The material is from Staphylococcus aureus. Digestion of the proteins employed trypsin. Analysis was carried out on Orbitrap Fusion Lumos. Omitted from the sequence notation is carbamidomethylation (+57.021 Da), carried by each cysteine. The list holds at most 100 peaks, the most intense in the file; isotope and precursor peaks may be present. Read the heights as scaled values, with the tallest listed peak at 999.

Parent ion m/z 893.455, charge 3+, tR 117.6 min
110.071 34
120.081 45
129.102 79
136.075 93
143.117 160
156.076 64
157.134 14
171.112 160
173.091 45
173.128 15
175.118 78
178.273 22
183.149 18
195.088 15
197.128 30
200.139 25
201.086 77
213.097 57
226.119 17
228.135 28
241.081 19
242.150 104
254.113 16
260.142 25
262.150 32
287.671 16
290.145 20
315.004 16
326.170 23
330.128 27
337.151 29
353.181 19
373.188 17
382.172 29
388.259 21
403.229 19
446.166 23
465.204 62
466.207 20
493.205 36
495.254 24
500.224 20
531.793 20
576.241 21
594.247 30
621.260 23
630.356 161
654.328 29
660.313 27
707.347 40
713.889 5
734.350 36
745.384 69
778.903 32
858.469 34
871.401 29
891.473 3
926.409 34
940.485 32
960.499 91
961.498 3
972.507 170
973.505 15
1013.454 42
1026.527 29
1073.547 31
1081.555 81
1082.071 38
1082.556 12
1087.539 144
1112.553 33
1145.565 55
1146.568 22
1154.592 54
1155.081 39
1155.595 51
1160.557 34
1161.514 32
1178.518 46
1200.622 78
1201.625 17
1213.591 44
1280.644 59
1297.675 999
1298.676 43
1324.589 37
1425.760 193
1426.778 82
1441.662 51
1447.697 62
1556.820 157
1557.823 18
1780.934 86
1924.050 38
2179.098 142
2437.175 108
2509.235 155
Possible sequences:
1. GLAEEQNGVQ(-nh3)LMKPIDNLDNLLDR (very low)
2. GLAEEQN(-nh3)GVQLMKPIDNLDNLLDR (very low)
3. GLAEEQ(-nh3)NGVQLMKPIDNLDNLLDR (very low)
The doubt is over which residue is modified.
Precursor neutral mass: 2677.343 Da
Fragment ions (first sequence): 1297.675 [y11], 1425.760 [y12], 972.507 [y8], 630.356 [y5], 171.112 [b2], 143.117 [a2], 1556.820 [y13], 1087.539 [y9], 2179.098 [y19], 2437.175 [y21], 242.150 [b3], 960.499 [y17-NH3++], 1780.934 [y15], 1081.555 [y19-NH3++], 175.118 [y1], 1200.622 [y10], 201.086 [internal AE], 745.384 [y6], 1280.644 [y11-NH3], 1145.565 [y20-H2O++], 1154.592 [y20++], 173.091 [internal AE-CO], 1298.676 [y11 isotope], 858.469 [y7], 778.903 [y13++], 940.485 [y16++], 382.172 [internal NGVQ(-nh3)], 228.135 [internal NL], 330.128 [internal AEE], 200.139 [internal NL-CO], 260.142 [internal MK], 326.170 [internal PID], 290.145 [y2], 500.224 [b5], 403.229 [y3], 353.181 [b4-H2O], 1557.823 [y13 isotope], 373.188 [y6++], 1201.625 [y10 isotope], 973.505 [y8 isotope]